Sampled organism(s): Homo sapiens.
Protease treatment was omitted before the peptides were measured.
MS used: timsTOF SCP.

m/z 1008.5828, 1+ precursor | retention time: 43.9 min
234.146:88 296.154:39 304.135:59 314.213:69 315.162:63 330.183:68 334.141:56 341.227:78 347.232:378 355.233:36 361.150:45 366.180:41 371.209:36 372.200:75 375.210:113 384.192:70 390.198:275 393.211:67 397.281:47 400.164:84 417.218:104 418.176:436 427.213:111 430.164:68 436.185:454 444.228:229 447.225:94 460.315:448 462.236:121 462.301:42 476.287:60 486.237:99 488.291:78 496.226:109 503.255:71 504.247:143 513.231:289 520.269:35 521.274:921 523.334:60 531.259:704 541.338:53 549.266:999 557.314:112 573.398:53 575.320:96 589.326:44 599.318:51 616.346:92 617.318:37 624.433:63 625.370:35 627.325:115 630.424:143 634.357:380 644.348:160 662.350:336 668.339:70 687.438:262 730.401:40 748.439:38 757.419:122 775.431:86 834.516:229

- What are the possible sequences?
  SSFGGLILSK
Probability: 99%

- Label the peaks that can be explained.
  234.146: y2+, 314.213: ILS internal, 347.232: y3+, 375.210: FGGL internal, 397.281: GLIL internal, 418.176: b5-H2O+, 436.185: b5+, 460.315: y4+, 521.274: a6+, 531.259: b6-H2O+, 549.266: b6+, 573.398: y5+, 630.424: y6+, 634.357: a7+, 644.348: b7-H2O+, 662.350: b7+, 687.438: y7+, 757.419: b8-H2O+, 775.431: b8+, 834.516: y8+

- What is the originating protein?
  Solute carrier family 41 member 3 (SLC41A3, Q96GZ6), residues 296 to 305.

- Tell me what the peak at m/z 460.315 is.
  You are looking at y4+ at m/z 460.315, which corresponds to the last 4 residues (ILSK), charge 1+.